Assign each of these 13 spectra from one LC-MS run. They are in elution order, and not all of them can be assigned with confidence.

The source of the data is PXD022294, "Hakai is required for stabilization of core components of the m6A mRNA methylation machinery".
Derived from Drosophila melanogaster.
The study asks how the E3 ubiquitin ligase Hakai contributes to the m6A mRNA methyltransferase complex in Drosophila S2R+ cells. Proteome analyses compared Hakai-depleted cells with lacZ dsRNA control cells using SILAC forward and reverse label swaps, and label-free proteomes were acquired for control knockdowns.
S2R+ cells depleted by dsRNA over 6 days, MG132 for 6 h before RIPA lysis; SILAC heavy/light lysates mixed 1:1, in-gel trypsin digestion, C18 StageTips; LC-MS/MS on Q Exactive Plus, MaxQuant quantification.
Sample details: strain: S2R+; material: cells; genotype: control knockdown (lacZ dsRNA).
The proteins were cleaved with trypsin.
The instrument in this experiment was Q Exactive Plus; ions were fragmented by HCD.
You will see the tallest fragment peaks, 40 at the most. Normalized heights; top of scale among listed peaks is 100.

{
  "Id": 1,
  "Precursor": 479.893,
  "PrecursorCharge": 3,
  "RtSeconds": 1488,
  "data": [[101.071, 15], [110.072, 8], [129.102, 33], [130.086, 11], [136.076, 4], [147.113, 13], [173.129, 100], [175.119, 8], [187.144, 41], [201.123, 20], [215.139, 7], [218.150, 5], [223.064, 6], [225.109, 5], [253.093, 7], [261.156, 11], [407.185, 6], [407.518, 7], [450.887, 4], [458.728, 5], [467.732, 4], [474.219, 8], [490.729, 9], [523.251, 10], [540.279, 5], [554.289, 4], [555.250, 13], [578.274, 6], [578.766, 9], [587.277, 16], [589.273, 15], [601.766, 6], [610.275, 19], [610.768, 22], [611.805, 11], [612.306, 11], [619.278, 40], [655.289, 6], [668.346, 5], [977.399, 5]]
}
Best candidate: SLQESM[+15.9949]REAENK
Reliability: 0.90
Modifications: oxidation on M6; Formula: C56H96N18O24S; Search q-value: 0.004; Observed mass: 1436.657 Da
Annotation: imm Q at 101.071; y1-H2O at 129.102; y1-NH3 at 130.086; y1 at 147.113; a2 at 173.129; b2 at 201.123; y2 at 261.156; y8-CH4SO(2+) at 458.728; p-NH3(3+) at 474.219; y8(2+) at 490.729; y9-CH4SO(2+) at 523.251; y9(2+) at 555.250; y10-CH4SO(2+) at 587.277; y10-H2O(2+) at 610.275; y10-NH3(2+) at 610.768; y10(2+) at 619.278

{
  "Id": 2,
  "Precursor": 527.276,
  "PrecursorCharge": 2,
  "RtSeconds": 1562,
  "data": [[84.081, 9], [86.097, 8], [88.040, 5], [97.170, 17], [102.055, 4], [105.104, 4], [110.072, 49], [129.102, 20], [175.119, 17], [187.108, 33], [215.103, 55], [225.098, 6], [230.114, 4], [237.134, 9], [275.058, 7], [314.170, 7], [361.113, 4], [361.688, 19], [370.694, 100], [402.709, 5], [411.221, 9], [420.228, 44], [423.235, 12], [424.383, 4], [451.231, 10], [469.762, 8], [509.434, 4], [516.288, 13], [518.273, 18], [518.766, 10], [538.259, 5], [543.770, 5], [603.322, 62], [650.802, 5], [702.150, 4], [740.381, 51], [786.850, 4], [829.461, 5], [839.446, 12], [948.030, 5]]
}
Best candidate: DVVHSQNVR
Reliability: 0.99
Modifications: none; Formula: C43H72N16O15; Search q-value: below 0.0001; Observed mass: 1052.537 Da
Annotation: a1 at 88.040; imm H at 110.072; y1 at 175.119; a2 at 187.108; b2 at 215.103; int(HS) at 225.098; int(VH) at 237.134; b3 at 314.170; y6-H2O(2+) at 361.688; y6(2+) at 370.694; y7-H2O(2+) at 411.221; y7(2+) at 420.228; a4 at 423.235; b4 at 451.231; y8(2+) at 469.762; y4 at 516.288; p-H2O(2+) at 518.273; p-NH3(2+) at 518.766; b5 at 538.259; y5 at 603.322; y6 at 740.381; y7 at 839.446

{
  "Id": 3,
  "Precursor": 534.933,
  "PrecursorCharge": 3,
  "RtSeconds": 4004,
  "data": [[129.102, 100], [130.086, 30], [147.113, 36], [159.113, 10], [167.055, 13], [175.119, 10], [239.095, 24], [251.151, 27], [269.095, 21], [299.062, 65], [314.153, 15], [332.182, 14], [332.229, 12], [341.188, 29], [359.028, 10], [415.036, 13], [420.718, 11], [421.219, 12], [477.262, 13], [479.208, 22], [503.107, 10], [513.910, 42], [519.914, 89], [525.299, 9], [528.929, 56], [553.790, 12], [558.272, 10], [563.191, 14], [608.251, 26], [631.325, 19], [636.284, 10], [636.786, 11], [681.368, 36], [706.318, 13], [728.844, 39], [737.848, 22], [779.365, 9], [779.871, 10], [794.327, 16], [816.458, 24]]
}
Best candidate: C[+125.0477]LHEWKPHDGKK
Reliability: 0.99
Modifications: N-ethylmaleimide on C1; Formula: C72H107N21O19S; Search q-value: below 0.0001; Observed mass: 1601.777 Da
Annotation: y1-H2O at 129.102; y1-NH3 at 130.086; y1 at 147.113; a2 at 314.153; y6-H2O(2+) at 332.182; y3 at 332.229; y6(2+) at 341.188; y10(3+) at 421.219; b3 at 479.208; p-H2O(3+) at 528.929; y9-H2O(2+) at 553.790; b4 at 608.251; y10(2+) at 631.325; b9(2+) at 636.284; b9(2+) iso1 at 636.786; y6 at 681.368; b11(2+) at 728.844; b5 at 794.327

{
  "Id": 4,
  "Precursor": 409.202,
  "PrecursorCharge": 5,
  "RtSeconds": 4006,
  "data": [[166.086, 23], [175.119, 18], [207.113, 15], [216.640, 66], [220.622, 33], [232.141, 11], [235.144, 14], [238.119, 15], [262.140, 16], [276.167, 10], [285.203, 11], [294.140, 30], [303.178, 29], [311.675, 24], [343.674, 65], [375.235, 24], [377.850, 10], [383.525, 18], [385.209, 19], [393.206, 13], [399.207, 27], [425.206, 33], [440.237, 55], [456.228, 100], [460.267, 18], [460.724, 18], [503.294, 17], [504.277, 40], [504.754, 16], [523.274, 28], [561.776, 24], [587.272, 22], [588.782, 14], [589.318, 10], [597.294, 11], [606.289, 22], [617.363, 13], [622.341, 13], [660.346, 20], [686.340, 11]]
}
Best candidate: FRGVEAHNPNAYVM[+15.9949]HAGR
Reliability: 0.99
Modifications: oxidation on M14; Formula: C88H132N30O25S; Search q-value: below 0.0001; Observed mass: 2040.974 Da
Annotation: y1 at 175.119; y4(2+) at 220.622; y2 at 232.141; y5-CH4SO(2+) at 262.140; y5(2+) at 294.140; y3 at 303.178; y6-CH4SO(2+) at 311.675; y6(2+) at 343.674; y10(3+) at 377.850; y7-CH4SO(2+) at 393.206; b7(2+) at 399.207; y7(2+) at 425.206; y4 at 440.237; b8(2+) at 456.228; b4 at 460.267; y8(2+) at 460.724; b9(2+) at 504.754; y5-CH4SO at 523.274; b10(2+) at 561.776; y5 at 587.272; b11-NH3(2+) at 588.782; b11(2+) at 597.294; y6-CH4SO at 622.341; b6 at 660.346; y6 at 686.340
Apparently also in the isolation window: KANYEIEVTR (3+, m/z 408.22): y2 at 276.167; y3 at 375.235; y4 at 504.277; b5 at 606.289; y5 at 617.363

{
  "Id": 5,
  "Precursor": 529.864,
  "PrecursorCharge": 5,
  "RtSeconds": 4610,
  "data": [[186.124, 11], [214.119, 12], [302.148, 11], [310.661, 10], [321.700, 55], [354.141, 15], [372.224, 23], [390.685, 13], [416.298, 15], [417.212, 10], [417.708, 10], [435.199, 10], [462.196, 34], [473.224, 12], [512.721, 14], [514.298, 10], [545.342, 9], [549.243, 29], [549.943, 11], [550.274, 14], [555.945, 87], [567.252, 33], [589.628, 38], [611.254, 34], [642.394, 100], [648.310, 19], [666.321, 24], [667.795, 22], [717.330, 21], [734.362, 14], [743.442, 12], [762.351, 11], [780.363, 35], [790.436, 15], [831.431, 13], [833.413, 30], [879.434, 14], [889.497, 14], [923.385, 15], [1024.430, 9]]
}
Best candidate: ESHVNVNVTPTSHEAANDTPEIRK
Reliability: 0.90
Modifications: none; Formula: C110H177N35O41; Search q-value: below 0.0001; Observed mass: 2644.284 Da
Annotation: int(VN-CO) at 186.124; int(VN) at 214.119; y5(2+) at 321.700; b3 at 354.141; y6(2+) at 372.224; b7(2+) at 390.685; y3 at 416.298; b4-H2O at 435.199; y4 at 545.342; b5-H2O at 549.243; y15(3+) at 555.945; b5 at 567.252; y16(3+) at 589.628; y5 at 642.394; b6-H2O at 648.310; b6 at 666.321; y13(2+) at 734.362; y6 at 743.442; b7-H2O at 762.351; b7 at 780.363; y15(2+) at 833.413; b8 at 879.434

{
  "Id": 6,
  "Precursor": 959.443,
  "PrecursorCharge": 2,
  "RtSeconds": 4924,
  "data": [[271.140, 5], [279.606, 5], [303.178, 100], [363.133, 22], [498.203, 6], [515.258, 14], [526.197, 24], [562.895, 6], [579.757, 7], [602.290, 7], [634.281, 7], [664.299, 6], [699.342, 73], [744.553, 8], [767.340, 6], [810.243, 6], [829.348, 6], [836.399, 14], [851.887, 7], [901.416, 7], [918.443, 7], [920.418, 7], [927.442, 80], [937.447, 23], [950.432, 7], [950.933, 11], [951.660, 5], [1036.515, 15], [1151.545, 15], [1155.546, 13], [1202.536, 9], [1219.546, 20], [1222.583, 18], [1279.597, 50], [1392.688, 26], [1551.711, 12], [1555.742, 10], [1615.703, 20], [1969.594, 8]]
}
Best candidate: NTM[+15.9949]YIGADVTHPSPDQR
Reliability: 0.99
Modifications: oxidation on M3; Formula: C80H124N24O29S; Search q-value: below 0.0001; Observed mass: 1916.871 Da
Annotation: y2 at 303.178; b3 at 363.133; a4 at 498.203; y4 at 515.258; b4 at 526.197; y5 at 602.290; y6 at 699.342; b7 at 767.340; y7 at 836.399; y15(2+) at 851.887; y8-NH3 at 920.418; p-CH4SO(2+) at 927.442; y8 at 937.447; p-H2O(2+) at 950.432; p-NH3(2+) at 950.933; y9 at 1036.515; y10 at 1151.545; b11-CH4SO at 1155.546; b11 at 1219.546; y11 at 1222.583; y12 at 1279.597; y13 at 1392.688; b15-CH4SO at 1551.711; y14 at 1555.742; b15 at 1615.703

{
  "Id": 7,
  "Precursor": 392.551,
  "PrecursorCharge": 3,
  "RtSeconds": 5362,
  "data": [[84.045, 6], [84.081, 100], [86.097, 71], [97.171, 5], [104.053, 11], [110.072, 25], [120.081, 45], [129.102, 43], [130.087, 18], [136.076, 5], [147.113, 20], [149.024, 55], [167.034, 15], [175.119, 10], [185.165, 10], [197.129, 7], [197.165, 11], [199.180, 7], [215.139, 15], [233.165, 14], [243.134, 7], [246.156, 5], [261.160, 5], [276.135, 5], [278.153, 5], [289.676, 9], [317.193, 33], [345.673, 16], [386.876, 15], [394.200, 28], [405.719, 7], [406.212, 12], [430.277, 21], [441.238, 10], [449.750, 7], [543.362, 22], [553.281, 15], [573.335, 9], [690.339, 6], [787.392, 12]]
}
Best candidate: KIFPHFGAMK
Reliability: 0.99
Modifications: none; Formula: C57H86N14O11S; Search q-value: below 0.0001; Observed mass: 1174.631 Da
Annotation: imm K-NH3 at 84.081; imm L/I at 86.097; imm M at 104.053; imm H at 110.072; imm F at 120.081; y1-H2O at 129.102; y1-NH3 at 130.087; y1 at 147.113; int(IF-CO) at 233.165; int(IF) at 261.160; int(FGA) at 276.135; y2 at 278.153; y6(2+) at 345.673; p-NH3(3+) at 386.876; y7(2+) at 394.200; b7-NH3(2+) at 405.719; y4 at 406.212; b8-NH3(2+) at 441.238; b8(2+) at 449.750; y5 at 553.281; y6 at 690.339; y7 at 787.392

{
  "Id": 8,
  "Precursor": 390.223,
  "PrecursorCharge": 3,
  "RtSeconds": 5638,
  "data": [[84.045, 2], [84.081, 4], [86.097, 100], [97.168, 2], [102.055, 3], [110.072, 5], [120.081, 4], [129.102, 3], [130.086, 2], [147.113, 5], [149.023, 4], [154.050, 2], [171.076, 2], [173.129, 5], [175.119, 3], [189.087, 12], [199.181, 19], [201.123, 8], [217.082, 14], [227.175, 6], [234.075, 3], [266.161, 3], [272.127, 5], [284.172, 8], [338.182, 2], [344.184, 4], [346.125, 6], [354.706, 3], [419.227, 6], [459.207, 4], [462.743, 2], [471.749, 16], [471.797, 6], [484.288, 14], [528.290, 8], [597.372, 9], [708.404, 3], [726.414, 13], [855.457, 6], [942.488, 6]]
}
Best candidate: ILSEEISLHK
Reliability: 0.99
Modifications: none; Formula: C52H89N13O17; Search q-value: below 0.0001; Observed mass: 1167.647 Da
Annotation: imm E-H2O at 84.045; imm K-NH3 at 84.081; imm L/I at 86.097; imm E at 102.055; imm H at 110.072; y1-H2O at 129.102; y1-NH3 at 130.086; y1 at 147.113; int(LS-CO) at 173.129; int(SE-CO) at 189.087; a2 at 199.181; int(LS) at 201.123; int(SE) at 217.082; b2 at 227.175; y2-H2O at 266.161; y2 at 284.172; int(SLH) at 338.182; int(SEE) at 346.125; y6-H2O(2+) at 354.706; y7-H2O(2+) at 419.227; int(LSEE) at 459.207; y8-H2O(2+) at 462.743; y8(2+) at 471.749; y4 at 484.288; y9(2+) at 528.290; y5 at 597.372; y6-H2O at 708.404; y6 at 726.414; y7 at 855.457; y8 at 942.488

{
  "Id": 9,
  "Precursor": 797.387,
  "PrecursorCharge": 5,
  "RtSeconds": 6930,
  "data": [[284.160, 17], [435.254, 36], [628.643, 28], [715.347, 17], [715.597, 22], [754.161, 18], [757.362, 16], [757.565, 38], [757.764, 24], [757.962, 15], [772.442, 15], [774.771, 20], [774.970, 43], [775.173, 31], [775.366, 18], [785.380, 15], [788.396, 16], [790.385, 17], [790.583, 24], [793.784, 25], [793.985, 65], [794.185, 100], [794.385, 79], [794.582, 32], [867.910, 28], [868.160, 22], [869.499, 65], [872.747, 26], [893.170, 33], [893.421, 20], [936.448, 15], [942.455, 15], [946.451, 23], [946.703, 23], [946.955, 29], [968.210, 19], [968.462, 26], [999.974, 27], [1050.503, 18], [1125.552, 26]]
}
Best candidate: ISTLTHQTQDNKFDGNAIDSQNHNDFATPPRPQFK
Reliability: 0.60
Observed mass: 3981.899 Da
Annotation: b3-H2O at 284.160; y7(2+) at 435.254; y16(3+) at 628.643; y33(5+) at 757.362; y33(5+) iso1 at 757.565; y33(5+) iso2 at 757.764; y33(5+) iso3 at 757.962; y6 at 772.442; y34(5+) at 774.771; y34(5+) iso1 at 774.970; y34(5+) iso2 at 775.173; y21(3+) at 785.380; p-H2O(5+) at 793.784; p-NH3(5+) at 793.985; p-NH3(5+) iso1 at 794.185; p-NH3(5+) iso2 at 794.385; p-NH3(5+) iso3 at 794.582; y7 at 869.499; y23(3+) at 872.747; b17(2+) at 936.448; y16(2+) at 942.455; y17(2+) at 999.974; b19(2+) at 1050.503; b10 at 1125.552

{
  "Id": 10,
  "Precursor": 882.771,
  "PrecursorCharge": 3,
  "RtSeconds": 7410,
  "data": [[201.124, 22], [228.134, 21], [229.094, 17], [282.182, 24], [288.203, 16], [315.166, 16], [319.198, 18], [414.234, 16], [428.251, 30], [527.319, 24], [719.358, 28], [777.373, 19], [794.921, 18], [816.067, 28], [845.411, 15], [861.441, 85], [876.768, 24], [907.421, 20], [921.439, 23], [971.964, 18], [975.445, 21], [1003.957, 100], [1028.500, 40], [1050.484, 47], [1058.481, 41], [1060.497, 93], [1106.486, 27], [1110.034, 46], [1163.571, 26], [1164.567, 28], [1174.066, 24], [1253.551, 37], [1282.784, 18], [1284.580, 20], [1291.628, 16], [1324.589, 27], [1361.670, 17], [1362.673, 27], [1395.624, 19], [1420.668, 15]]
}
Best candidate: LSVQVIGHRPAGM[+15.9949]PEPLC[+125.0477]GEDTAK
Reliability: 0.90
Modifications: oxidation on M13 and N-ethylmaleimide on C18; Formula: C113H184N32O37S2; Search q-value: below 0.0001; Observed mass: 2645.291 Da
Annotation: b2 at 201.124; int(VQ) at 228.134; b3-H2O at 282.182; int(SVQ) at 315.166; y3 at 319.198; int(SVQV) at 414.234; b4 at 428.251; b5 at 527.319; b15(2+) at 794.921; y22(3+) at 816.067; p-CH4SO(3+) at 861.441; p-H2O(3+) at 876.768; y18-CH4SO(2+) at 971.964; y17(2+) at 975.445; y18(2+) at 1003.957; y19-CH4SO(2+) at 1028.500; y9 at 1058.481; y19(2+) at 1060.497; y20(2+) at 1110.034; b21(2+) at 1164.567; y21(2+) at 1174.066; y11 at 1284.580
Apparently also in the isolation window: VASIAAFEEEPSDSVSK (2+, m/z 883.43): y7 at 719.358; y10 at 1106.486; y11 at 1253.551; y12 at 1324.589; y13 at 1395.624

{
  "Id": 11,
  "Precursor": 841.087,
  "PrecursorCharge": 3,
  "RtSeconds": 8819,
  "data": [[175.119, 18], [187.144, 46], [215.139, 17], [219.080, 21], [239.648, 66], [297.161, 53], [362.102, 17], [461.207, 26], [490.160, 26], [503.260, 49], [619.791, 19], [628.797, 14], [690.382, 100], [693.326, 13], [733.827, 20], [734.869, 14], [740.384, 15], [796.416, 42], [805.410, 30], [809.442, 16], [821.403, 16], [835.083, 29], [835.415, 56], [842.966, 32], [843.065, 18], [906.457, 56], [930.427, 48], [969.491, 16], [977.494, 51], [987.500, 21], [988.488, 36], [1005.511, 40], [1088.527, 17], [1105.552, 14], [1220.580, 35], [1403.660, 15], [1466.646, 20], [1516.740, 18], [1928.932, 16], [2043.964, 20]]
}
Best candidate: SSELNRNEPQTFLPSIDDRFR
Reliability: 0.90
Modifications: none; Formula: C108H169N33O37; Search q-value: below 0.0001; Observed mass: 2520.239 Da
Annotation: y1 at 175.119; y3(2+) at 239.648; y4(2+) at 297.161; y8(2+) at 503.260; b11-H2O(2+) at 619.791; b11(2+) at 628.797; b12-H2O(2+) at 693.326; y13(2+) at 796.416; p-H2O(3+) at 835.083; p-NH3(3+) at 835.415; b8 at 930.427; y8-H2O at 987.500; y8-NH3 at 988.488; y8 at 1005.511; b12 at 1403.660; b13 at 1516.740; b17 at 1928.932; b18 at 2043.964

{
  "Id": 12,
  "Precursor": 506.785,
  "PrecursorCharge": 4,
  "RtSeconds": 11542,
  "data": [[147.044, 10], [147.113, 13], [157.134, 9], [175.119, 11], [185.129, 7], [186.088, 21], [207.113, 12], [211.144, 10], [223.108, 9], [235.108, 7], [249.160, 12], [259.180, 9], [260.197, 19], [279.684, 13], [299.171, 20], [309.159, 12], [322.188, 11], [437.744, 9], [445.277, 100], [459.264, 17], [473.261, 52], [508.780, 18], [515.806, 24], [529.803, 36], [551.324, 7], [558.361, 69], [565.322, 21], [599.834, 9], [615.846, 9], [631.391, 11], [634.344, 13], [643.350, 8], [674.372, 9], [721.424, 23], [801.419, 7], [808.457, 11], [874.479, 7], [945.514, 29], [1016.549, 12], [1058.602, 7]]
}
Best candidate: TKRPDLYAIASSYIGQLK
Reliability: 0.99
Modifications: none; Formula: C92H150N24O27; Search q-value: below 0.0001; Observed mass: 2023.111 Da
Annotation: y1 at 147.113; int(AI-CO) at 157.134; int(AI) at 185.129; int(GQ) at 186.088; int(YA-CO) at 207.113; int(YA) at 235.108; y2 at 260.197; y5(2+) at 279.684; int(IGQ) at 299.171; b7(2+) at 437.744; y4 at 445.277; b8(2+) at 473.261; b9(2+) at 529.803; y5 at 558.361; b10(2+) at 565.322; b11-H2O(2+) at 599.834; b12-H2O(2+) at 643.350; y6 at 721.424; y7 at 808.457; b7 at 874.479; b8 at 945.514; b9 at 1058.602

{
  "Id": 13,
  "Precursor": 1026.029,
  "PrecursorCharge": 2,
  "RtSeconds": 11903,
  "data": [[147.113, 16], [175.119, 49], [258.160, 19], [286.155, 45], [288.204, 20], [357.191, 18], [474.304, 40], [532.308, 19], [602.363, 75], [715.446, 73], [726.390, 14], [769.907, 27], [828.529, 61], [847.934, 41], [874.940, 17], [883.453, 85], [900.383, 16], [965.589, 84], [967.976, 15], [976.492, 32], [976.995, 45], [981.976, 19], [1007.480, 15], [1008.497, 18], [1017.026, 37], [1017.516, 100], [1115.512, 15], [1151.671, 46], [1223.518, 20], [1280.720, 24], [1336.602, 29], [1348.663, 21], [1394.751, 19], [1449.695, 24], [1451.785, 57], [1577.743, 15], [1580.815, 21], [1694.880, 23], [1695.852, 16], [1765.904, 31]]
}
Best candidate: VWANEGNEWHLIQSVIR
Reliability: 0.99
Modifications: none; Formula: C93H139N27O26; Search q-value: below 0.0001; Observed mass: 2050.043 Da
Annotation: y1 at 175.119; a2 at 258.160; b2 at 286.155; y2 at 288.204; b3 at 357.191; y4 at 474.304; y5 at 602.363; y6 at 715.446; y12(2+) at 726.390; y7 at 828.529; y14(2+) at 847.934; y15-NH3(2+) at 874.940; y15(2+) at 883.453; b8 at 900.383; y8 at 965.589; y16-NH3(2+) at 967.976; y16(2+) at 976.492; y16(2+) iso1 at 976.995; p-H2O(2+) at 1017.026; p-NH3(2+) at 1017.516; y9 at 1151.671; b10 at 1223.518; y10 at 1280.720; b11 at 1336.602; y11 at 1394.751; b12 at 1449.695; y12 at 1451.785; b13 at 1577.743; y13 at 1580.815; y14 at 1694.880; y15 at 1765.904